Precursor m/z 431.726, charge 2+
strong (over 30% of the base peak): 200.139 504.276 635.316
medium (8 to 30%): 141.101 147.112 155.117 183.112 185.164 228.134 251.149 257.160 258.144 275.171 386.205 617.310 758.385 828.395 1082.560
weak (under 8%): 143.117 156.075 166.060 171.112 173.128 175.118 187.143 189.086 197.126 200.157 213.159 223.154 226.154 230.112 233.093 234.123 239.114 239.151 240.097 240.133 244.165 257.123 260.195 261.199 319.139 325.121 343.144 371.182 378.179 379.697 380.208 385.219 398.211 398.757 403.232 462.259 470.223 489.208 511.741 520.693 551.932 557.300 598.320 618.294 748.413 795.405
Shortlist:
1. NIMTQQK	near certain
Mods: none; Share of listed intensity explained: 62%; Protein match: Protein ITPRID2 (ITPRID2, P28290); Position in protein: 458-464; Neutral mass: 861.437 Da; Order not fixed by the main ion series: none
Marked peaks:
147.112	y1
275.171	y2
403.232	y3
504.276	y4
635.316	y5
748.413	y6
228.134	b2
257.160	y2-H2O
258.144	y2-NH3
385.219	y3-H2O
386.205	y3-NH3
617.310	y5-H2O
618.294	y5-NH3
200.139	a2
230.112	internal-TQ
233.093	internal-MT
257.123	internal-QQ
489.208	internal-MTQQ

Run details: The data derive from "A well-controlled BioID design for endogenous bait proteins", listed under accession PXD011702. Material from Homo sapiens was analysed. Experimental condition: strain: HCT116; material: cells; treatment: doxorubicin and biotin; dose: doxorubicin 1 µM; biotin 50 µM; time: 24 h; medium: McCoy's 5A with dialyzed FBS; extract: streptavidin enrichment of biotinylated proteins. The enzyme used for digestion was trypsin. MS/MS acquired on Q Exactive. These are deconvoluted peaks, so an ion of higher charge, the precursor included, can appear at its 1+ m/z.